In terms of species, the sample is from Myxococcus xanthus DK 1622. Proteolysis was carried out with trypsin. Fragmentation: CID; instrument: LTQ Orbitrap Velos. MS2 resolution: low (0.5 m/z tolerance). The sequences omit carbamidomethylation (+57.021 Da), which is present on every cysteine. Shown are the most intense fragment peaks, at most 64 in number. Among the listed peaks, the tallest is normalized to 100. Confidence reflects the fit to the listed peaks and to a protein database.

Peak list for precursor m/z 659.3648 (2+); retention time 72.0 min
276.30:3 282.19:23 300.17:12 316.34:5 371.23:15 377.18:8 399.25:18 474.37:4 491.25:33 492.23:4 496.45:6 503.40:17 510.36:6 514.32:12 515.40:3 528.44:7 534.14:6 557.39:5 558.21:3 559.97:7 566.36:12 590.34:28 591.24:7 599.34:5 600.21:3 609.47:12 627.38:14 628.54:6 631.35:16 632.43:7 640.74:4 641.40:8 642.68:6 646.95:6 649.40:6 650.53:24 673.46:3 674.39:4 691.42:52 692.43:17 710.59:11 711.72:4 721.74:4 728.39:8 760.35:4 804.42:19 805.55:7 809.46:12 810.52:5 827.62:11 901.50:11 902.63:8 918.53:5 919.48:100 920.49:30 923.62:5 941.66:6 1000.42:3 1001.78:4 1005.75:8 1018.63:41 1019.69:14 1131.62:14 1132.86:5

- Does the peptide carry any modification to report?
  None to report.

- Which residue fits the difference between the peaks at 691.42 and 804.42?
  Observed 113.00, residue mass 113.08, matched to leucine or isoleucine (L/I).

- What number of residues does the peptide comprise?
  It contains 12 residues.

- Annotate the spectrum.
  {"y2": 276.30, "y3": 377.18, "y4": 491.25, "y5": 590.34, "y6": 691.42, "y7": 804.42, "y8": 919.48, "y9": 1018.63, "y10": 1131.62, "y10^2": 566.36, "b3": 300.17, "b4": 399.25, "b5": 514.32, "b6": 627.38, "b7": 728.39, "b8": 827.62, "b9": 941.66, "y6-H2O": 673.46, "y6-NH3": 674.39, "y8-H2O": 901.50, "b3-H2O": 282.19, "b8-H2O": 809.46, "b9-H2O": 923.62, "a4": 371.23, "a6": 599.34, "prec-H2O^2": 650.53, "y4 13C": 492.23, "b5 13C": 515.40, "y5 13C": 591.24, "b6 13C": 628.54, "y6 13C": 692.43, "y7 13C": 805.55, "b8-H2O 13C": 810.52, "y8-H2O 13C": 902.63, "y8 13C": 920.49, "y9 13C": 1019.69}

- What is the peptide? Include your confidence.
  VSLVDLTVNTEK
Assignment confidence: confident, 99%

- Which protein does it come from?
  Glyceraldehyde-3-phosphate dehydrogenase (gapA, Q1D8J1), residues 240 to 251.